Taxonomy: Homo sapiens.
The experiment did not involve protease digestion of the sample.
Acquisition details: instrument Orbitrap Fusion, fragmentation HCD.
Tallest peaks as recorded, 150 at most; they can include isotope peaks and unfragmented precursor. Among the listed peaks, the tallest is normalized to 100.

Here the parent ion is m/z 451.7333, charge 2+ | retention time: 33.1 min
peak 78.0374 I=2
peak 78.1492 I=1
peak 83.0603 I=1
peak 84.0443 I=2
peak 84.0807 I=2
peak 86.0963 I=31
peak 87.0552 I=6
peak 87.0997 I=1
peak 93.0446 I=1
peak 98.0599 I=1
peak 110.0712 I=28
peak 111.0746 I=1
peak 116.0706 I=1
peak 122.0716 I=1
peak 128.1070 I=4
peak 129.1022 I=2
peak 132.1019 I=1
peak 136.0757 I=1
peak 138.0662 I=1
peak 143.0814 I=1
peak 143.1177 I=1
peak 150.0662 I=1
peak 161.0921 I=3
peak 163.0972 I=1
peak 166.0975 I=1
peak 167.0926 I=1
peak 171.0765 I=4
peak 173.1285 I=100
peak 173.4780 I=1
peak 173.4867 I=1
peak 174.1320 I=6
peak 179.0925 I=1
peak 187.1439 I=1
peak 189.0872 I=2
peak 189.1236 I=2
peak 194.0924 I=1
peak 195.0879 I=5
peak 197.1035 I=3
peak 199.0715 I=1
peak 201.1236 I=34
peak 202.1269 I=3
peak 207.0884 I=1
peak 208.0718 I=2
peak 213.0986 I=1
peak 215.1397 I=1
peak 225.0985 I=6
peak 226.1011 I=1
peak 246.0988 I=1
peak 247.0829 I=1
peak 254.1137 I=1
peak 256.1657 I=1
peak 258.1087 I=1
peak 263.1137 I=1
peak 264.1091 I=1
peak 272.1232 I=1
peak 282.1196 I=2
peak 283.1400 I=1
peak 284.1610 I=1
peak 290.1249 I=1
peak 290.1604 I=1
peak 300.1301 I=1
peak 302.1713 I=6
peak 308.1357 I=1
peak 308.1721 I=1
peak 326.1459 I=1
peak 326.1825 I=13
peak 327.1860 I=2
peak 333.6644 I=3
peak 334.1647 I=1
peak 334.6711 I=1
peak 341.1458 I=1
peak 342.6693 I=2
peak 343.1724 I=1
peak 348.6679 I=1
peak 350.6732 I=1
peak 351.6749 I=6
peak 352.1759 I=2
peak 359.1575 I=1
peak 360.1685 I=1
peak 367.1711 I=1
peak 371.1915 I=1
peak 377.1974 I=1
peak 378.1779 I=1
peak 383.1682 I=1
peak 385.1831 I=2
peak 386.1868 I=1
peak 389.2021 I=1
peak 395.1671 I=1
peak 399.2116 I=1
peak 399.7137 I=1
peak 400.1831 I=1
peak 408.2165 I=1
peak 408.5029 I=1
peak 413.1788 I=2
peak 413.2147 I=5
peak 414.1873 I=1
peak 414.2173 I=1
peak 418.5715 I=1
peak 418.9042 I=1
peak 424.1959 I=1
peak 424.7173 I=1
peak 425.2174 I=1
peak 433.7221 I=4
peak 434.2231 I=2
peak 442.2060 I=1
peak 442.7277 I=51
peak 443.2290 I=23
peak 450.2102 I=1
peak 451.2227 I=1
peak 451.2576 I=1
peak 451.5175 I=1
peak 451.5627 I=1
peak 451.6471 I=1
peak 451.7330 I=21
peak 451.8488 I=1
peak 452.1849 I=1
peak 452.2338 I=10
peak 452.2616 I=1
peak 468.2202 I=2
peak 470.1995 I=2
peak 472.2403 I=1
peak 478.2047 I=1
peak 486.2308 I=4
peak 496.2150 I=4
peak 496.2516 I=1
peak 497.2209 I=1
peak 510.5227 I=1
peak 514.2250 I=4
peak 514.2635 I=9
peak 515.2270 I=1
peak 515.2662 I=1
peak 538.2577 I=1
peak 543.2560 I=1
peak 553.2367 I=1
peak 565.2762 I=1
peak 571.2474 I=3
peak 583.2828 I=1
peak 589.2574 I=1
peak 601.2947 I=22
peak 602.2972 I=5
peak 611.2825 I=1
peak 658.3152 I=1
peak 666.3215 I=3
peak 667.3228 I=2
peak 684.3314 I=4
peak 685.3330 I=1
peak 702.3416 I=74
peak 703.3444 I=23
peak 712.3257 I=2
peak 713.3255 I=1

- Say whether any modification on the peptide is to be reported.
  Modifications to report: none.

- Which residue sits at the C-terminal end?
  L/I, leucine or isoleucine.

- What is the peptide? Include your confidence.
  SLTSTSHGL
Estimated confidence: high

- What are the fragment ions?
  [(173.1285, "a2"), (702.3416, "y7"), (442.7277, "precursor-H2O++"), (201.1236, "b2"), (86.0963, "imm L/I"), (110.0712, "imm H"), (703.3444, "y7 iso1"), (443.2290, "precursor-H2O++ iso1"), (601.2947, "y6"), (451.7330, "precursor++"), (326.1825, "y3"), (452.2338, "precursor++ iso1"), (514.2635, "y5"), (225.0985, "int(SH)"), (351.6749, "y7++"), (302.1713, "b3"), (174.1320, "a2 iso1"), (195.0879, "int(HG)"), (413.2147, "y4"), (602.2972, "y6 iso1"), (684.3314, "y7-H2O"), (171.0765, "int(TS-H2O)"), (197.1035, "int(SH-CO)"), (161.0921, "int(TS-CO)"), (202.1269, "b2 iso1"), (413.1788, "int(STSH)"), (189.0872, "int(TS)"), (189.1236, "y2"), (352.1759, "y7++ iso1"), (282.1196, "int(SHG)"), (327.1860, "y3 iso1"), (342.6693, "y7-H2O++"), (583.2828, "y6-H2O"), (132.1019, "y1"), (515.2662, "y5 iso1"), (326.1459, "int(TSH)"), (685.3330, "y7-H2O iso1"), (308.1357, "int(TSH-H2O)"), (264.1091, "int(SHG-H2O)"), (371.1915, "b4-H2O"), (167.0926, "int(HG-CO)"), (399.2116, "y8-H2O++"), (414.2173, "y4 iso1"), (348.6679, "b7-H2O++"), (472.2403, "b5-H2O"), (215.1397, "int(LT)"), (496.2516, "y5-H2O"), (383.1682, "int(TSHG)"), (87.0997, "imm L/I iso1"), (207.0884, "int(SH-H2O)"), (399.7137, "y8-H2O++ iso1"), (308.1721, "y3-H2O"), (226.1011, "int(SH) iso1"), (343.1724, "y7-H2O++ iso1"), (111.0746, "imm H iso1"), (389.2021, "b4"), (284.1610, "b3-H2O"), (408.2165, "y8++"), (187.1439, "int(LT-CO)")]